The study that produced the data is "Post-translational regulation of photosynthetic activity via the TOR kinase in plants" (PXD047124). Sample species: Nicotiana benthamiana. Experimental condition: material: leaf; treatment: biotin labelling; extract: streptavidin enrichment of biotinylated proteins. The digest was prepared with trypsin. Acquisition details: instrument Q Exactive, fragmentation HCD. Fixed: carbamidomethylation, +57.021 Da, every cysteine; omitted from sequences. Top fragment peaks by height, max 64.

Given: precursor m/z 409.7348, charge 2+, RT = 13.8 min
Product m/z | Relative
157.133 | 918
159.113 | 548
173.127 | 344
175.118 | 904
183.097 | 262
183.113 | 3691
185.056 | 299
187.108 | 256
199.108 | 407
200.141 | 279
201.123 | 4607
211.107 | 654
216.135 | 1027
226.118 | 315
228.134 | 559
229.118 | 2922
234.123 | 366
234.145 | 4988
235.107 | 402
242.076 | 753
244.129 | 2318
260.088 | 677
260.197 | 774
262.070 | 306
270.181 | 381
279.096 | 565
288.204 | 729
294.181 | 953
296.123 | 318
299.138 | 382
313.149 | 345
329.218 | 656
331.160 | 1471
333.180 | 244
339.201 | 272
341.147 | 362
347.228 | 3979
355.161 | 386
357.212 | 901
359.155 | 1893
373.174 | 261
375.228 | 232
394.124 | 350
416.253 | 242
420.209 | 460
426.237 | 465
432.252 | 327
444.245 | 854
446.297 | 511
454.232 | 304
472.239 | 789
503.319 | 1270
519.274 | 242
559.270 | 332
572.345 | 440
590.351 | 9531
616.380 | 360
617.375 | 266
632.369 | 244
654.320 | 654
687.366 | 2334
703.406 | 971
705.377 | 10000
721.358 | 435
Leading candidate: LDSGVLSK
Posterior probability: 99%
Modified residues: none
Molecular formula: C35H63N9O13
Theoretical neutral mass: 817.4545 Da
Precursor mass error: +0.6 ppm
Share of listed intensity explained: 71%
Cleavages seen: 6 of 7
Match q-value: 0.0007
Protein: Reticulon-like protein (LOC104232361, A0A1U7XBM3)
Residues: 229-236
Order taken from the database: S7-K8
Peak assignments: y2 (234.145), y3 (347.228), y4 (446.297), y5 (503.319), y6 (590.351), y7 (705.377), b2 (229.118), b4 (373.174), b5 (472.239), y2-18 (216.135), y3-18 (329.218), y6-18 (572.345), y7-18 (687.366), b2-18 (211.107), b4-18 (355.161), b5-18 (454.232), a2 (201.123), a5 (444.245), SGV-18 internal (226.118), DSG-18 internal (242.076), SGV internal (244.129), DSG internal (260.088), GVL internal (270.181), SGVL internal (357.212), DSGV internal (359.155)